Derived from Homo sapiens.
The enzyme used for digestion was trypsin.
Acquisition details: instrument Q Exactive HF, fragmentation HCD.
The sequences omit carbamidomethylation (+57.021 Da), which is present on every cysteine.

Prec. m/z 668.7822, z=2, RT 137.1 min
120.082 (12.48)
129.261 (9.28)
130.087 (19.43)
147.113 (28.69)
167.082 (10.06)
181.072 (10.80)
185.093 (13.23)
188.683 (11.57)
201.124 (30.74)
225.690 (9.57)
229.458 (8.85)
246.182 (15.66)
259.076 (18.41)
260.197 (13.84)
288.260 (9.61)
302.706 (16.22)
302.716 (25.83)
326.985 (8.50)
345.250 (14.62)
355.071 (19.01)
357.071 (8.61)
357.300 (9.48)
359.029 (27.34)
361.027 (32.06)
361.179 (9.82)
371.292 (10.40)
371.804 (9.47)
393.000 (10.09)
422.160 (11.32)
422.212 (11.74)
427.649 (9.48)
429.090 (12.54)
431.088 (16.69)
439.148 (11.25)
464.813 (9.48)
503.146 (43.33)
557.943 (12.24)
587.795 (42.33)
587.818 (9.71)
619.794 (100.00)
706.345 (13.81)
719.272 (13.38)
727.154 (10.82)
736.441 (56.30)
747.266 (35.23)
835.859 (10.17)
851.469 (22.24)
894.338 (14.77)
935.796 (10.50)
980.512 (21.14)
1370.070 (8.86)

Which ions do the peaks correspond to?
{"147.113": "y(1)+ +K", "246.182": "y(2)+ +V", "345.250": "y(3)+ +V", "736.441": "y(6)+ +PFF", "851.469": "y(7)+ +D", "980.512": "y(8)+ +E", "130.087": "y(1)-NH3+", "259.076": "b(2)-H3PO4+", "503.146": "b(4)-H3PO4+", "747.266": "b(6)-H3PO4+", "894.338": "b(7)-H3PO4+", "619.794": "prec-H3PO4++", "120.082": "imm. F"}

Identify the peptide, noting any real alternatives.
[Acetyl]-S[Phospho]M[Oxidation]EDPFFVVK 99%

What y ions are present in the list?
y1, y2, y3, y6, y7 and y8.

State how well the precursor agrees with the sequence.
Calculation gives m/z 668.7802, hence an error of +3.0 ppm.

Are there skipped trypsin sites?
None present.